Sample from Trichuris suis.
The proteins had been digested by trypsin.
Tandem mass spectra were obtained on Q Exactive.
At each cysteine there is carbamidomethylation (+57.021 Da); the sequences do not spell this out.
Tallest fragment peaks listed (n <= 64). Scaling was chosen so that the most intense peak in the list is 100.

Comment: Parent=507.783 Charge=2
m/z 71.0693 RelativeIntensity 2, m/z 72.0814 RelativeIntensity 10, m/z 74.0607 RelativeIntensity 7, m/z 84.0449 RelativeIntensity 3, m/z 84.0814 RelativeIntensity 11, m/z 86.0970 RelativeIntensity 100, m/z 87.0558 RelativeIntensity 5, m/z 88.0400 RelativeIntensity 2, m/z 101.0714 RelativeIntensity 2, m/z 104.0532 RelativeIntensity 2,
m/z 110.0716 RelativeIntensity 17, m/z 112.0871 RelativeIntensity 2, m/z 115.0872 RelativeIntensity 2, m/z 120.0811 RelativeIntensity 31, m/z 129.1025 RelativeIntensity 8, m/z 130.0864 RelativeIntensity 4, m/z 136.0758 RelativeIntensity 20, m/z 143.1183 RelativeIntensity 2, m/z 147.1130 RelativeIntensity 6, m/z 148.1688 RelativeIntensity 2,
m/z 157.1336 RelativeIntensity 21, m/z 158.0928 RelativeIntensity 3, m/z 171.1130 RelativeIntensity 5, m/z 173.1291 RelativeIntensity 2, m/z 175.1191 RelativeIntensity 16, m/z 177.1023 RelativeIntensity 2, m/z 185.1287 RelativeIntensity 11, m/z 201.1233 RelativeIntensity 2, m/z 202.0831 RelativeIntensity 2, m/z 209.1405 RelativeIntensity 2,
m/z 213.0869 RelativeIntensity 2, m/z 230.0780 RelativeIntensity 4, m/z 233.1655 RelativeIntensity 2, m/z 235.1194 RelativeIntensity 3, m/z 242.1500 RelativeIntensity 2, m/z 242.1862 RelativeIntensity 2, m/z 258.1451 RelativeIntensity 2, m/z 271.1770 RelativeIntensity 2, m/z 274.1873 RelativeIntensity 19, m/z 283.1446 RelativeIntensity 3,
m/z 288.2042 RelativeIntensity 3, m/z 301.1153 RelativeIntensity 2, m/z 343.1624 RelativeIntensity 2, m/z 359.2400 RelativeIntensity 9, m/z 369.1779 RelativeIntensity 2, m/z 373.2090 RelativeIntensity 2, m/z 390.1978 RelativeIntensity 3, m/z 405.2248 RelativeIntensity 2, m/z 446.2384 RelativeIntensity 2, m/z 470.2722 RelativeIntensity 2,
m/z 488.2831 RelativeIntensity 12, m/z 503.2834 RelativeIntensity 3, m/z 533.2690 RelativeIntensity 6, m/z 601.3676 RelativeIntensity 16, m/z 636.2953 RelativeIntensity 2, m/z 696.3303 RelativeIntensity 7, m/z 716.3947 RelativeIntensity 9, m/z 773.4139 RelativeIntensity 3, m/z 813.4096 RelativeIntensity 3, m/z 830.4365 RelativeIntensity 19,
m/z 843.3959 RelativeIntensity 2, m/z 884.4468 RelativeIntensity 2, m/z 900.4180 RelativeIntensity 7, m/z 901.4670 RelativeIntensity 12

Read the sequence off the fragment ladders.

Precursor m/z = 507.783, charge = 2+, neutral mass = 1013.551 Da.

From a start of water plus a proton (19.018), the y ions read from the C-terminal end:
y1 175.1191: +156.1013 = R
y2 288.2042: +113.0851 = L/I
y3 359.2400: +71.0358 = A
y4 488.2831: +129.0431 = E
y5 601.3676: +113.0845 = L/I
y6 716.3947: +115.0271 = D
y7 830.4365: +114.0418 = N
y8 901.4670: +71.0305 = A
From the last y ion to the intact peptide (MH+): 113.09 = L/I

Peptide matched to the spectrum: LANDLEALR, computed mass 1013.551 Da. Telling L from I takes more than these masses.

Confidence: 0.99
Ions assigned: immonium L/I (86.10); a2 (157.13); y7 (830.44); y1 (175.12); y5 (601.37); y4 (488.28); y8 (901.47); b2 (185.13); y3 (359.24); y6 (716.39); immonium N (87.06); internal ND (230.08); y1-NH3 (158.09); y7-NH3 (813.41); y2 (288.20); immonium E-H2O (84.04); y8-NH3 (884.45); internal AND (301.12); internal NDL (343.16); immonium D (88.04); immonium R-NH3 (112.09); a3 (271.18); y4-H2O (470.27); internal ND-CO (202.08)
Probable co-eluting peptide: IGFYSGDVR (2+, m/z 507.26): b2 (171.11); y2 (274.19); y4 (446.24); y5 (533.27); y6 (696.33); y7 (843.40); y8 (900.42)